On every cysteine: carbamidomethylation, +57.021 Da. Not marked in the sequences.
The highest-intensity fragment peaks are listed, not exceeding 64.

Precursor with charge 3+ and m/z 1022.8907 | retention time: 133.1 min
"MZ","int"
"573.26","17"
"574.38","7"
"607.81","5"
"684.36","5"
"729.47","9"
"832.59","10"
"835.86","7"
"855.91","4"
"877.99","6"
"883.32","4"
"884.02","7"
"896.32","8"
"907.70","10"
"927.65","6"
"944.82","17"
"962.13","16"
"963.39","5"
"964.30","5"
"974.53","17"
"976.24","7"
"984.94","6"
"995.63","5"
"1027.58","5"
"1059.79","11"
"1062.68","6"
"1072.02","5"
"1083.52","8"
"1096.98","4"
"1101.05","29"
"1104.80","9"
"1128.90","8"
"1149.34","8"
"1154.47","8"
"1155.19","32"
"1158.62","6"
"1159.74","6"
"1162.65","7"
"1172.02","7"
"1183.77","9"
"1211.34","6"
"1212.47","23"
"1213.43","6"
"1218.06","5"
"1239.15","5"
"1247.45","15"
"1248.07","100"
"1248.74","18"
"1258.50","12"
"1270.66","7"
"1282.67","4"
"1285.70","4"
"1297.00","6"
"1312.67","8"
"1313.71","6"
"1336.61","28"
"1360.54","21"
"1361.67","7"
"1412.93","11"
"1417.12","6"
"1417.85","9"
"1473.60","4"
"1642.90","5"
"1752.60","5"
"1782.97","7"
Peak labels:
- 1248.07: b23^2+
- 1212.47: b22^2+
- 1360.54: b26^2+
- 944.82: b27^3+
- 573.26: y6
- 1312.67: b12
- 574.38: y6 isotope
- 1782.97: b16
- 877.99: y17^2+
- 1313.71: b12 isotope
- 927.65: y18^2+
Peptide: DALLAMEELARVPFLILGNKIDAPGAISE (confidence 90%)
Mods: none
Bonds covered: 7 of 28
Species: Schizosaccharomyces pombe

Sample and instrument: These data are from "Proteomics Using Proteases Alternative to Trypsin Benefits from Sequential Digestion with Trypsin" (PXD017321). The sample analysed here came from Schizosaccharomyces pombe OY26. Sample details: strain: oy26; material: whole cell lysate; extract: in-gel digest with AspN. Proteins were proteolysed with Asp-N. Acquisition: CID on LTQ Orbitrap Elite. Fragment m/z values are accurate only to about 0.5.